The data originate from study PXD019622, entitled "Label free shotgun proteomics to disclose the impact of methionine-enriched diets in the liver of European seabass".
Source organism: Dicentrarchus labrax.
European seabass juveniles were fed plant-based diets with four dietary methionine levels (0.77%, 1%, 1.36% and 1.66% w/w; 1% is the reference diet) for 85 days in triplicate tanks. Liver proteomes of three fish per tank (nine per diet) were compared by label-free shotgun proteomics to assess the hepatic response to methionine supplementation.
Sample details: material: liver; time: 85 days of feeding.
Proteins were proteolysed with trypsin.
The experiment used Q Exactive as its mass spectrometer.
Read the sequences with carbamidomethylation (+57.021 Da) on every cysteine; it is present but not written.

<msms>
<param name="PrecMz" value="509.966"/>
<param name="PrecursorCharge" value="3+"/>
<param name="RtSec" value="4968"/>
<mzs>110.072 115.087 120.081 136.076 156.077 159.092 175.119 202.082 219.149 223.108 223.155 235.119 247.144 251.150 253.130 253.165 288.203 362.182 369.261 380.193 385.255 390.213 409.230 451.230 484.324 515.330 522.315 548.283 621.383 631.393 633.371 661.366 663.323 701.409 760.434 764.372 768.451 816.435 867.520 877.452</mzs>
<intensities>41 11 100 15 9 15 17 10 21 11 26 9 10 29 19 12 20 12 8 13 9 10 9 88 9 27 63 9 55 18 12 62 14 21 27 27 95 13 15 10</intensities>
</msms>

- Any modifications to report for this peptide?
  None.

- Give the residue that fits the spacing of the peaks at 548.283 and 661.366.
  The match is leucine or isoleucine (L/I): gap 113.083, residue mass 113.084.

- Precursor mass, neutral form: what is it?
  With 1.00728 as the proton mass, (m/z − 1.00728) × 3 = 1526.876 Da.

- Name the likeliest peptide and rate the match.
  HIEAPLVFVIRPH
Match confidence: 0.99
Could also be: none close

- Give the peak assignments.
  110.072 (imm(H)) | 120.081 (imm(F)) | 156.077 (y1) | 219.149 (int(VF-CO)) | 223.155 (a2) | 235.119 (y2-H2O) | 247.144 (int(VF)) | 251.150 (b2) | 253.130 (y2) | 362.182 (b3-H2O) | 369.261 (int(VIR)) | 380.193 (b3) | 409.230 (y3) | 451.230 (b4) | 522.315 (y4) | 548.283 (b5) | 621.383 (y5) | 633.371 (a6) | 661.366 (b6) | 760.434 (b7) | 768.451 (y6) | 867.520 (y7)

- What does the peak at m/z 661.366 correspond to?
  Ion b6 is the peak at m/z 661.366: the first 6 residues (HIEAPL), charge 1+.

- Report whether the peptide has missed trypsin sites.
  No, none.

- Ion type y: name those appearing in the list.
  y1, y2, y3, y4, y5, y6 and y7.